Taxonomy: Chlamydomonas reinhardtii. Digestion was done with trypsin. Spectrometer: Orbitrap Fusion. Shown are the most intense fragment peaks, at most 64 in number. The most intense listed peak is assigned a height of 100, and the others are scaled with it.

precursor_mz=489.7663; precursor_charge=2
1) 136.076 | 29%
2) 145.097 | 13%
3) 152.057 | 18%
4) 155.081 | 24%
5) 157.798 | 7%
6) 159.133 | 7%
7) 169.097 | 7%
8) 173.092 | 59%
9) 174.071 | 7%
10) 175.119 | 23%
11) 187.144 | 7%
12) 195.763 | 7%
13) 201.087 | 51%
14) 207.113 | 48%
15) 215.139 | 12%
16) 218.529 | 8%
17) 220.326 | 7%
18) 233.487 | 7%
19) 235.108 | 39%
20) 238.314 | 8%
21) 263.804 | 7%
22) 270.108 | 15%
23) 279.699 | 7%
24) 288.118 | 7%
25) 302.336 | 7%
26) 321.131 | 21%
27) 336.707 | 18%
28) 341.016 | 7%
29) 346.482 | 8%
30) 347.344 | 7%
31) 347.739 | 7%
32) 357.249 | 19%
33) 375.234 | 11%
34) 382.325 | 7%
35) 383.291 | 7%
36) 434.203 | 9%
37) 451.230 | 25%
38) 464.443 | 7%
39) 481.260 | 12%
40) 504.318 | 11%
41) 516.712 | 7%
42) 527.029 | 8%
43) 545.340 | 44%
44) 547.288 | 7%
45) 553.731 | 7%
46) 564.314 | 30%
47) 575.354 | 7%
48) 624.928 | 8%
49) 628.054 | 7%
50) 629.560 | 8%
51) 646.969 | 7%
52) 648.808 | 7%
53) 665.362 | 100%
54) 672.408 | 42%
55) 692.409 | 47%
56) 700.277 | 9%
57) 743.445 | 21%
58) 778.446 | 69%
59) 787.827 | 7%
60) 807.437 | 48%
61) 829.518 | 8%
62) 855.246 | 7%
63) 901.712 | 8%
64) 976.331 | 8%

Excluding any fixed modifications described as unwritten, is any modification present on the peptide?
None.

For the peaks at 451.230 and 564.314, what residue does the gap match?
For a gap of 113.084, the match is leucine or isoleucine (L/I), with residue mass 113.084.

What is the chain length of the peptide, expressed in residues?
Residue count: 8.

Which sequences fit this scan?
AEITIFER - confident, 99%

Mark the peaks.
ion	m/z
a(2)	173.092
y(1)	175.119
b(2)	201.087
y(3)-NH3	434.203
y(3)	451.230
y(4)-NH3	547.288
y(4)	564.314
y(5)	665.362
y(6)	778.446